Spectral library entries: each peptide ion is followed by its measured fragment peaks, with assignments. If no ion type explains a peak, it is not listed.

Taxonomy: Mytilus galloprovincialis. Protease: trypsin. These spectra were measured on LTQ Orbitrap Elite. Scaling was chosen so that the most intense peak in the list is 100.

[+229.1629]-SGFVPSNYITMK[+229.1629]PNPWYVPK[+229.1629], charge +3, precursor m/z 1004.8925
136.076 11 Imm-Y
230.170 84 whole tag
317.203 6 b1
374.224 8 b2
376.276 6 y1
447.203 10 PWY internal
462.197 6 PSNY internal
473.328 100 y2
493.295 26 a3
521.291 58 b3
572.398 13 y3
592.364 15 a4
620.359 65 b4
735.460 12 y4
918.479 27 b7
1018.590 20 y6
1115.623 7 y7-NH3
1229.683 13 y8
1295.675 13 b10
1426.721 15 b11
Conf.: 0.99

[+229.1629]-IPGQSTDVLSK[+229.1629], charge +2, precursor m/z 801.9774
155.081 3 PG internal
230.170 94 whole tag
283.140 7 PGQ internal
315.259 48 a1
343.254 38 b1
376.274 12 y1
463.307 16 y2
576.390 17 y3
586.246 19 PGQSTD internal
675.461 20 y4
790.483 9 y5
891.533 6 y6
928.491 12 b7
978.566 13 y7
1163.634 6 y9
1242.679 4 y10-H2O
1260.699 100 y10
Conf.: 0.99

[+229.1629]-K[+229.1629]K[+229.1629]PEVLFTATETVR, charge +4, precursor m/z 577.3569
120.081 69 Imm-F
175.119 34 y1
230.170 84 whole tag
375.235 23 y3
504.277 24 y4
605.324 64 y5
676.363 55 y6
777.410 100 y7
924.478 52 y8
Conf.: 0.99

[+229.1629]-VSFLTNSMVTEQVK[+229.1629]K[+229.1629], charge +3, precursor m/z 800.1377
120.081 17 Imm-F
230.170 100 whole tag
301.244 22 a1
329.240 22 b1
376.276 14 y1
416.271 18 b2
563.337 31 b3
676.425 23 b4
733.534 28 y2
759.457 9 b5-H2O
777.471 21 b5
832.604 12 y3
891.511 11 b6
978.547 35 b7
1109.588 10 b8
1190.752 60 y6
1208.647 10 b9
Conf.: 0.99

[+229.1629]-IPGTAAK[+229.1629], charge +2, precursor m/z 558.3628
155.082 2 PG internal
230.170 100 whole tag
238.119 1 PGT-H2O internal
256.130 3 PGT internal
315.260 45 a1
327.167 2 PGTA internal
343.255 34 b1
376.276 16 y1
398.203 2 PGTAA internal
447.313 11 y2
518.350 9 y3
570.382 1 a4
598.377 1 b4
619.397 6 y4
658.408 2 y5-H2O
669.417 2 b5
676.420 14 y5
740.448 2 b6
755.462 4 y6-H2O
773.472 96 y6
1115.721 3 p
Conf.: 0.99